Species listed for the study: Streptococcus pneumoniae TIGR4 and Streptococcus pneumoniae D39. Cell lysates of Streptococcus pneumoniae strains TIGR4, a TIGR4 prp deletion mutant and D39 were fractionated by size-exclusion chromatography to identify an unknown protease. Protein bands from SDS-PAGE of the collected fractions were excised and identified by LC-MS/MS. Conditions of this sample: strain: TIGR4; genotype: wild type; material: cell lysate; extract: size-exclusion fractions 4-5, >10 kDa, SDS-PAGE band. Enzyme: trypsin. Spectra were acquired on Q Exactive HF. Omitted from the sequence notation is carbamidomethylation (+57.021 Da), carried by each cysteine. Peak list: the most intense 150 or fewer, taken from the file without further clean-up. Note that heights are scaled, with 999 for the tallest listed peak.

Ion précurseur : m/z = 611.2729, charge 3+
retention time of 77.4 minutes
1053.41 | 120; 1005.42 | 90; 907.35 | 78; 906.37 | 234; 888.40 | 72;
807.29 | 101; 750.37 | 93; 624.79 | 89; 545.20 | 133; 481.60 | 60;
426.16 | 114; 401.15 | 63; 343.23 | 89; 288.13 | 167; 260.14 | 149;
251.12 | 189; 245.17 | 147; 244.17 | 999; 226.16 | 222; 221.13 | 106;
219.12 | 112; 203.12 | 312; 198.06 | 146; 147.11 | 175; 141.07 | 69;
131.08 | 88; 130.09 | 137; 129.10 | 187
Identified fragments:
mz,ion
147.11,y1
244.17,y2
343.23,y3
750.37,y6
624.79,y10 2+
129.10,y1-H2O
130.09,y1-NH3
226.16,y2-H2O
141.07,b2-H2O
288.13,b3-H2O
131.08,a2
245.17,y2 iso1
Matches:
* GTFMM(ox)VFDHYEDVPK (confidence 50%)
* GTFM(ox)MVFDHYEDVPK (confidence 35%)
The fragments leave the site open.
Protein match: Elongation factor G (fusA, Q04MH7) | Protein's organism: Streptococcus pneumoniae | Observed mass: 1830.797 Da